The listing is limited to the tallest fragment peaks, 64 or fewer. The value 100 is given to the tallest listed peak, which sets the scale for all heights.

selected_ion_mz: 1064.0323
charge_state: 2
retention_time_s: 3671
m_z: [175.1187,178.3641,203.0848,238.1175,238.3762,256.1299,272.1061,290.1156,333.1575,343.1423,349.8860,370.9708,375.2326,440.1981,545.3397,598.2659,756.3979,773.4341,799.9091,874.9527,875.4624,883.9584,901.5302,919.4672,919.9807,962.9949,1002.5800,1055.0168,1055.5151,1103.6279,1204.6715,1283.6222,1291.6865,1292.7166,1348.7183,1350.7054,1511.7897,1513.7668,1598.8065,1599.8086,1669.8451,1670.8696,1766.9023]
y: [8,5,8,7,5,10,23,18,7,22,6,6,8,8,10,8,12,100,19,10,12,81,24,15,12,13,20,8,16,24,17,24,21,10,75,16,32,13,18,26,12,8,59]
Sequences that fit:
  MASAPASYGSTTTKPMGLLSR | 99%
PTMs: none | Formula: C90H151N25O30S2 | Calculated mass: 2126.0500 Da | Mass error: +0.0 ppm | Bonds covered: 16 of 20 | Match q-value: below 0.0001 | Protein match: Sec1 family domain-containing protein 1 (SCFD1, Q8WVM8) | Species: Homo sapiens | Neutral mass: 2126.050 Da
Peaks accounted for: 175.1187 y1, 203.0848 b2, 238.1175 SAP-H2O internal, 256.1299 SAP internal, 272.1061 b3-H2O, 290.1156 b3, 343.1423 b4-H2O, 375.2326 y3, 440.1981 b5-H2O, 545.3397 y5, 598.2659 b7-H2O, 756.3979 y14^2, 773.4341 y7, 799.9091 y15^2, 874.9527 y17-H2O^2, 875.4624 y17-NH3^2, 883.9584 y17^2, 901.5302 y8, 919.4672 y18^2, 962.9949 y19^2, 1002.5800 y9, 1055.0168 p-H2O^2, 1055.5151 p-NH3^2, 1103.6279 y10, 1204.6715 y11, 1291.6865 y12, 1348.7183 y13, 1511.7897 y14, 1598.8065 y15, 1599.8086 y15 isotope, 1669.8451 y16, 1766.9023 y17

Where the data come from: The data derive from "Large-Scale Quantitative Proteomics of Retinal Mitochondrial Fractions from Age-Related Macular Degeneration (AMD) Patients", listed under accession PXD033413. The sample originates from Homo sapiens. For digestion, trypsin was used. The experiment used Orbitrap Fusion Lumos as its mass spectrometer.